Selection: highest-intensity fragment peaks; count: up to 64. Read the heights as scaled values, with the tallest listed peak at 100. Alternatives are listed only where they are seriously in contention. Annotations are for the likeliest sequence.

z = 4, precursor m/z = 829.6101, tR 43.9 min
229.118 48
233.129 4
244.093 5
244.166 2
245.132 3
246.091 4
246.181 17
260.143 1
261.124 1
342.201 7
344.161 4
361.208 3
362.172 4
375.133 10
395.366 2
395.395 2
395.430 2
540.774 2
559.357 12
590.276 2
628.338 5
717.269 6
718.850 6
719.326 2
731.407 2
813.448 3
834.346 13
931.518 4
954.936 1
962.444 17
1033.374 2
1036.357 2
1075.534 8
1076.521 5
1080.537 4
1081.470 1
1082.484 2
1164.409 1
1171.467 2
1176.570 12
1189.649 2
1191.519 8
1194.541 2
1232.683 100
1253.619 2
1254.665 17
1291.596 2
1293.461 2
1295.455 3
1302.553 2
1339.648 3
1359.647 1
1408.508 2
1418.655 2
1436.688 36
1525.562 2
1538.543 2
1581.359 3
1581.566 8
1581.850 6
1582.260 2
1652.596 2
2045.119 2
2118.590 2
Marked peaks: 246.181 -> y2; 361.208 -> y3; 590.276 -> y5; 719.326 -> y6; 834.346 -> y7; 962.444 -> y8; 1075.534 -> y9; 1176.570 -> y10; 1339.648 -> y11; 1436.688 -> y12; 718.850 -> y12^2+; 954.936 -> y16^2+; 229.118 -> b2; 342.201 -> b3; 233.129 -> internal PY-28; 244.093 -> internal NE; 245.132 -> internal IM; 246.091 -> internal MN; 260.143 -> internal MK; 261.124 -> internal PY; 344.161 -> internal PYT-18; 362.172 -> internal PYT; 375.133 -> internal MNE
Hits:
  VEIMNEMKSDDDNDDQPYTIKDENDDVK, probable, 90%
Formula: C135H211N35O58S2 | Precursor neutral mass: 3314.411 Da | Residues whose order the peaks leave open: V1-E2, M4-D12, N13-Q16, N24-D25, V27-K28

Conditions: The sample was prepared from Schistosoma mansoni. Sample details: material: esophageal fragment; time: adult, 45 days after mouse infection. Peptides were generated by digestion with trypsin.